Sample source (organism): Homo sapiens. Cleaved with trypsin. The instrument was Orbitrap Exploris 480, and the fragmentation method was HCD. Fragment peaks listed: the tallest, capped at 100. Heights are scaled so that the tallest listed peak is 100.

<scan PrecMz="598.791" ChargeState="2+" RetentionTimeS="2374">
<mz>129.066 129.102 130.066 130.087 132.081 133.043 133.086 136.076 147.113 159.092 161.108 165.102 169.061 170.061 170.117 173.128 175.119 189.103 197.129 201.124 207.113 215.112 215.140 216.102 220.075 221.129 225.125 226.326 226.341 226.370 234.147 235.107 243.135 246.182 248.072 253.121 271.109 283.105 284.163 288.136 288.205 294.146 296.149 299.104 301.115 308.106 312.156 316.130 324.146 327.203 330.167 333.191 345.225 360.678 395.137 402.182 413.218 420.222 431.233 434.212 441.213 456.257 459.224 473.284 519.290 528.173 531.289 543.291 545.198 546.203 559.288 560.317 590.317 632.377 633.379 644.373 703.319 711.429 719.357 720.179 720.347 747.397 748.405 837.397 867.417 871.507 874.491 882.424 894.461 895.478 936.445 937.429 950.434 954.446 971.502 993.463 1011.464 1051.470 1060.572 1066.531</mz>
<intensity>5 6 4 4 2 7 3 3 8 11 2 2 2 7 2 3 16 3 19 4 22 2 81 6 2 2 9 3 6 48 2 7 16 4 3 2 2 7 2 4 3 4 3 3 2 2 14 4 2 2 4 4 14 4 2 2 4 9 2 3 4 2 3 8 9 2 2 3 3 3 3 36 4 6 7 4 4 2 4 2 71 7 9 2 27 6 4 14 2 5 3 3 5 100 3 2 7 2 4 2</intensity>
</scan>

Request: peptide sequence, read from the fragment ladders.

Precursor m/z 598.791, charge 2+, neutral mass 1195.567 Da.

y ladder, starting at 19.018 for water plus a proton, read from the C-terminus:
y1 175.119: +156.101 = R
y2 288.205: +113.086 = L/I
y3 345.225: +57.020 = G
y4 473.284: +128.059 = Q
y5 560.317: +87.033 = S
y6 720.347: +160.030 = C(+57.02)
y7 867.417: +147.070 = F
y8 954.446: +87.029 = S
Taking the last y ion from MH+ leaves 242.13 = possibly E + L/I, or K + N

b ions read from the N-terminal end; the starting point is a proton (1.007):
b2 243.135: +242.128 = possibly E + L/I, or K + N
b3 330.167: +87.032 = S

Partial sequence: {242.128}SFC[+57.0215]SQGLR. Leu and Ile weigh the same, so both are written L.

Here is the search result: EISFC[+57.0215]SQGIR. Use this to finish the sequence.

242.128: EI, 242.127 by calculation
The peptide's calculated mass is 1195.566 Da.

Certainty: near certain
Fragment matches:
ion	m/z
immonium C(cam)	133.043
internal IS-CO	173.128
y1	175.119
internal IS	201.124
internal SF-CO	207.113
a2	215.140
internal C[+57.0215]S-CO	220.075
b2-H2O	225.125
internal SF	235.107
b2	243.135
internal C[+57.0215]S	248.072
y2	288.205
internal FC[+57.0215]	308.106
b3-H2O	312.156
b3	330.167
y3	345.225
y6^2	360.678
internal SFC[+57.0215]	395.137
y7^2	434.212
y4-NH3	456.257
b4-H2O	459.224
y4	473.284
y5-NH3	543.291
y5	560.317
y6-NH3	703.319
y6	720.347
y7	867.417
y8-H2O	936.445
y8-NH3	937.429
y8	954.446
Likely also present: WEYENELSK, 2+, precursor 599.27. Ions: y1 147.113, y2 234.147, b2 316.130, y5 590.317, y6 719.357, y7 882.424, y8 1011.464